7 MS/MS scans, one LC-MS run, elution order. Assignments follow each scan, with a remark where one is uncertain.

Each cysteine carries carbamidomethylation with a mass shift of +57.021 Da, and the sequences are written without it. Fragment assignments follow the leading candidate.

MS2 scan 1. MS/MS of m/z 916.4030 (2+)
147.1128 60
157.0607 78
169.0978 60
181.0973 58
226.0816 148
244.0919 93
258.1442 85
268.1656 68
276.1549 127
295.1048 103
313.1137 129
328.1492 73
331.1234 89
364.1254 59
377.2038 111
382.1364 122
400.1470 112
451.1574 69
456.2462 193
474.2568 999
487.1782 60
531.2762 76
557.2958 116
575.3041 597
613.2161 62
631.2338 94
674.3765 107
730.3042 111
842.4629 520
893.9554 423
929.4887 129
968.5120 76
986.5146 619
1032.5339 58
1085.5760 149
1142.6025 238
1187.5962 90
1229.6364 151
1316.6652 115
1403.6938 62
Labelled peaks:
  474.2568 y4
  986.5146 y10
  575.3041 y5
  842.4629 y8
  1142.6025 y12
  456.2462 y4-H2O
  1229.6364 y13
  1085.5760 y11
  929.4887 y9
  276.1549 y2
  557.2958 y5-H2O
  1316.6652 y14
  377.2038 y3
  674.3765 y6
  244.0919 b3-H3PO4
  331.1234 b4-H3PO4
  258.1442 y2-H2O
  157.0607 b2-H3PO4
  968.5120 y10-H2O
  328.1492 PTE internal
  268.1656 PAV internal
  1403.6938 y15
  147.1128 y1
  169.0978 PA internal
Plausible peptides: {"SS[+79.9663]SSSSSGVGSPAVTPTEK": 0.55, "SSS[+79.9663]SSSSGVGSPAVTPTEK": 0.20, "S[+79.9663]SSSSSSGVGSPAVTPTEK": 0.15, "SSSS[+79.9663]SSSGVGSPAVTPTEK": 0.10}
The peaks do not settle the modification site.

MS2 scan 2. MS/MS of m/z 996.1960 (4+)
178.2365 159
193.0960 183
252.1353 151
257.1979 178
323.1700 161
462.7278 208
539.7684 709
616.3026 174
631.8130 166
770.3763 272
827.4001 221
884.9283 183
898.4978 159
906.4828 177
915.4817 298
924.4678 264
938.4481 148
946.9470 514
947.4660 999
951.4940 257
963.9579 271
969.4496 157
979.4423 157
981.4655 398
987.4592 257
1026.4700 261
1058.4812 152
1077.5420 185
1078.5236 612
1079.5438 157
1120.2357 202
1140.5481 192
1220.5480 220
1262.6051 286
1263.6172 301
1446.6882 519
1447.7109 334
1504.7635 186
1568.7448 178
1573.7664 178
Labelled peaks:
  539.7684 y12++
  1078.5236 y12
  1446.6882 y16
  981.4655 y11
  1263.6172 y14 M+1
  1262.6051 y14
  770.3763 y8
  827.4001 y9
  462.7278 y10++
  884.9283 y20++
  616.3026 y6
  631.8130 y14++
  323.1700 PGPA internal
  252.1353 PGP internal
Plausible peptides: {"[+42.0106]-M[+15.9949]RRDS[+79.9663]DMASHIQQPGGHGNPGPAPSPSPGPGPGPGASER": 0.25, "[+42.0106]-M[+15.9949]RRDSDMAS[+79.9663]HIQQPGGHGNPGPAPSPSPGPGPGPGASER": 0.20, "[+42.0106]-MRRDS[+79.9663]DM[+15.9949]ASHIQQPGGHGNPGPAPSPSPGPGPGPGASER": 0.10}
The peaks do not settle the modification site.

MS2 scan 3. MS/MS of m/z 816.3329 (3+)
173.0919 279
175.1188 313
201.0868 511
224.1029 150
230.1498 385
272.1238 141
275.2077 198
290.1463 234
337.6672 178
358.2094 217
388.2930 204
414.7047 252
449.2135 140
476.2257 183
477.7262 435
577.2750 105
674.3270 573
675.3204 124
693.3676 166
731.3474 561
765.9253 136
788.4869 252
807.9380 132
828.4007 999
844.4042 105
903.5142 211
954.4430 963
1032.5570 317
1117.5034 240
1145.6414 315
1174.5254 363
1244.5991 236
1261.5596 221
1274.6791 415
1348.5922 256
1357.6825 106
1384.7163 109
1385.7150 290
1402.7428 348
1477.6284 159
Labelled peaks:
  828.4007 y7
  954.4430 y9-H3PO4
  674.3270 y5
  731.3474 y6
  201.0868 b2
  477.7262 y9-H3PO4++
  1174.5254 y11-H3PO4
  175.1188 y1
  173.0919 a2
  1348.5922 y13-H3PO4
  414.7047 y7++
  1117.5034 y10-H3PO4
  290.1463 y2
  1261.5596 y12-H3PO4
  476.2257 y3
  337.6672 y5++
  1477.6284 y14-H3PO4
  272.1238 b3
  449.2135 y8-H3PO4++
  577.2750 y4
Plausible peptides: {"AEAENNSGVESSGYGS[+79.9663]PGPTWDR": 0.99}

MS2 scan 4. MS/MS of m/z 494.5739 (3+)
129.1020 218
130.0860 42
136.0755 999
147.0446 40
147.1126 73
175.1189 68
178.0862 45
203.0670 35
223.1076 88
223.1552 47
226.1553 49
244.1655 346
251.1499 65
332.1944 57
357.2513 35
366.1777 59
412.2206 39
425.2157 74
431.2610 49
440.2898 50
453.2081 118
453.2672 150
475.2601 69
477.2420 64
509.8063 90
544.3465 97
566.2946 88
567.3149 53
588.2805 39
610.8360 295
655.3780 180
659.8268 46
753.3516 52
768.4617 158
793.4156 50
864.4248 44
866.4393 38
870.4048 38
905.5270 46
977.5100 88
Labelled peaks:
  136.0755 Imm-Y
  244.1655 y2
  610.8360 y11-H3PO4++
  129.1020 y1-H2O
  655.3780 y6-H3PO4
  768.4617 y7-H3PO4
  453.2672 y8-H3PO4++
  453.2081 SDLH internal
  509.8063 y9-H3PO4++
  223.1076 a2
  425.2157 y7-NH3++
  147.1126 y1
  251.1499 LH internal
  366.1777 DLH internal
  567.3149 y10-H3PO4++
  753.3516 y6
  440.2898 y4-H3PO4
  226.1553 y2-H2O
  223.1552 LH-CO internal
  905.5270 y8-H3PO4
  659.8268 y11++
  130.0860 y1-NH3
  866.4393 y7
  203.0670 SD internal
  357.2513 y3
Plausible peptides: {"YSDLHISQT[+79.9663]LPK": 0.85, "YSDLHIS[+79.9663]QTLPK": 0.15}
The peaks do not settle the modification site.

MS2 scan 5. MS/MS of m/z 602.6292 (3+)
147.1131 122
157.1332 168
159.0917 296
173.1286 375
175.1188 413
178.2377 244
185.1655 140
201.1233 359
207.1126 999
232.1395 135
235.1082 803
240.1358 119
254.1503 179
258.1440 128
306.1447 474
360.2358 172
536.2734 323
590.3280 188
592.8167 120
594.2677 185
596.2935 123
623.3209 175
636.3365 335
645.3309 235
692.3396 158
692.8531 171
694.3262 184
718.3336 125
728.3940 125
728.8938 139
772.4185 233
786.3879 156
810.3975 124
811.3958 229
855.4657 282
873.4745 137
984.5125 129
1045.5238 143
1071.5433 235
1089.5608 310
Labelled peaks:
  207.1126 a2
  235.1082 b2
  306.1447 b3
  175.1188 y1
  173.1286 LS-CO internal
  201.1233 LS internal
  1089.5608 y10-H3PO4
  645.3309 y12-H3PO4++
  590.3280 y5
  594.2677 y10++
  694.3262 y12++
  360.2358 y3
  786.3879 y14++
  873.4745 y8-H3PO4
  232.1395 y2
  258.1440 EK internal
  240.1358 EK-H2O internal
Plausible peptides: {"YAALSLSETS[+79.9663]LTEKGR": 0.80, "YAALSLSET[+79.9663]SLTEKGR": 0.10}
The peaks do not settle the modification site.

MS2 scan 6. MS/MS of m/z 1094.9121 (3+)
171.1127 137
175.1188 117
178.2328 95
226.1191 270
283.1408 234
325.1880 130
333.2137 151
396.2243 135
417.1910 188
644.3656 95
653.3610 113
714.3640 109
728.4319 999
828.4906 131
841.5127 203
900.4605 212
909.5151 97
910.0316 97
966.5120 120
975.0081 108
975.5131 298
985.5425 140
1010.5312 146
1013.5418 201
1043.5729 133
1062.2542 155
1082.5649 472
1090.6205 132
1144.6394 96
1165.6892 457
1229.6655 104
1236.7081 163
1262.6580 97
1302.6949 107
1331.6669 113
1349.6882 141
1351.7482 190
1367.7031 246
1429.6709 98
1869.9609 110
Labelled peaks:
  728.4319 y7
  1082.5649 b10-H3PO4
  1165.6892 y11
  226.1191 PQ internal
  1367.7031 b13-H3PO4
  283.1408 PGQ internal
  900.4605 b8
  841.5127 y8
  1013.5418 b9
  1351.7482 y13
  417.1910 b3
  1236.7081 y12
  1062.2542 parent-H3PO4+++
  333.2137 y3
  1010.5312 b20-H3PO4++
  985.5425 a9
  396.2243 APQV internal
  1043.5729 y21-NH3++
  325.1880 PQV internal
  714.3640 b6
  975.0081 b19-H3PO4++
  909.5151 y18++
Plausible peptides: {"MERPSISVIS[+79.9663]PTSPGALKDAPQVLPGQLSVK": 0.65, "MERPSISVISPTS[+79.9663]PGALKDAPQVLPGQLSVK": 0.20}
The peaks do not settle the modification site.

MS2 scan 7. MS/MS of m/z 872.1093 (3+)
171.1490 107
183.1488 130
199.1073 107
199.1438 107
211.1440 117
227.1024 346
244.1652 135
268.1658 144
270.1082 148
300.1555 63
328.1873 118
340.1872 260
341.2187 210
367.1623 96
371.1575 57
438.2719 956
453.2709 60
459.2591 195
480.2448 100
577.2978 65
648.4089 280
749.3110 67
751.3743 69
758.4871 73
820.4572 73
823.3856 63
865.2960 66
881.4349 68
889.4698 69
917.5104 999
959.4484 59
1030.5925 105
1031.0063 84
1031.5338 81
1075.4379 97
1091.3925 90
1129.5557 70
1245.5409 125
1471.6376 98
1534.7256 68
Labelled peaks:
  917.5104 y9
  438.2719 y4
  227.1024 PE internal
  648.4089 y6
  340.1872 PEL internal
  341.2187 y3
  459.2591 y9++
  270.1082 PGD internal
  268.1658 b3
  244.1652 y2
  183.1488 IP-CO internal
  1245.5409 b12
  211.1440 IP internal
  199.1073 PT internal
  1030.5925 y10
  480.2448 PGDPL internal
  1471.6376 b14
  367.1623 PGDP internal
  820.4572 y8
  577.2978 PGDPLP internal
  453.2709 PELL internal
  371.1575 PTGD internal
Plausible peptides: {"GIPLPTGDTS[+79.9663]PEPELLPGDPLPPPK": 0.70, "GIPLPTGDT[+79.9663]SPEPELLPGDPLPPPK": 0.10, "GIPLPT[+79.9663]GDTSPEPELLPGDPLPPPK": 0.05}
The peaks do not settle the modification site.

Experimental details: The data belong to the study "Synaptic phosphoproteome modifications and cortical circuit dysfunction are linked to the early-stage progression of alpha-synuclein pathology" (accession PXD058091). Sample origin: Mus musculus. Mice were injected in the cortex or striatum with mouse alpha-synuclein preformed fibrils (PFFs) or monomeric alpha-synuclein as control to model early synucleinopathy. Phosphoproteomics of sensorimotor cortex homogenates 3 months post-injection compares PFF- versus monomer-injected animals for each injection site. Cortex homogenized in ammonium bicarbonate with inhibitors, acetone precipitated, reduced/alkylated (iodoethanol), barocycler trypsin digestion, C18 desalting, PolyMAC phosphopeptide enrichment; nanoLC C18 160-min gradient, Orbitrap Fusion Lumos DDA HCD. Experimental condition: strain: C57; material: sensorimotor cortex homogenate; treatment: monomeric alpha-synuclein (control); time: 3 months post-injection; extract: phosphopeptide enrichment (PolyMAC). Protein cleavage by trypsin. Fragmentation by HCD; spectra measured on Orbitrap Fusion Lumos.